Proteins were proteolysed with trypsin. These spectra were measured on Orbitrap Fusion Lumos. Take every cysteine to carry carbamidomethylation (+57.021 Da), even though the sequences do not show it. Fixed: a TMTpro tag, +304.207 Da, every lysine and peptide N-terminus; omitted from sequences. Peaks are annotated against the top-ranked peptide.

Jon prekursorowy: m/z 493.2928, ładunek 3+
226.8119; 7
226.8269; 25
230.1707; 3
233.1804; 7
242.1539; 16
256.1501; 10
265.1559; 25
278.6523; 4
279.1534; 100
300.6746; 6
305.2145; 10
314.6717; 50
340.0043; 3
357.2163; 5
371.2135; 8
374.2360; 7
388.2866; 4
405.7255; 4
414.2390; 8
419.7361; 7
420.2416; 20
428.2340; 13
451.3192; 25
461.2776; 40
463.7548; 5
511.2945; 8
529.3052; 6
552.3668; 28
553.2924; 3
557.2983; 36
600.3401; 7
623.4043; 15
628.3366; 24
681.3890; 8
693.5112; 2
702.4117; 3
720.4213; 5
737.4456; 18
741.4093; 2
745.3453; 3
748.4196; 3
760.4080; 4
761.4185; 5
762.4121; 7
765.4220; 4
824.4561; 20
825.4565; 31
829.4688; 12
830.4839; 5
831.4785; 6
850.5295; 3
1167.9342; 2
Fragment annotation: 279.1534 (b2++) | 305.2145 (intact tag) | 314.6717 (b3++) | 371.2135 (b4++) | 420.2416 (b1) | 428.2340 (b5++) | 451.3192 (y1) | 463.7548 (b6++) | 529.3052 (a2) | 552.3668 (y2) | 557.2983 (b2) | 600.3401 (a3) | 623.4043 (y3) | 628.3366 (b3) | 720.4213 (y4-NH3) | 737.4456 (y4) | 850.5295 (y5)
Plausible peptides:
1) S[+27.9949]HALNATK - good
Modifications: formylation on S1 | Mass error: +1.4 ppm | Intensity explained: 55% | Observed mass: 1476.857 Da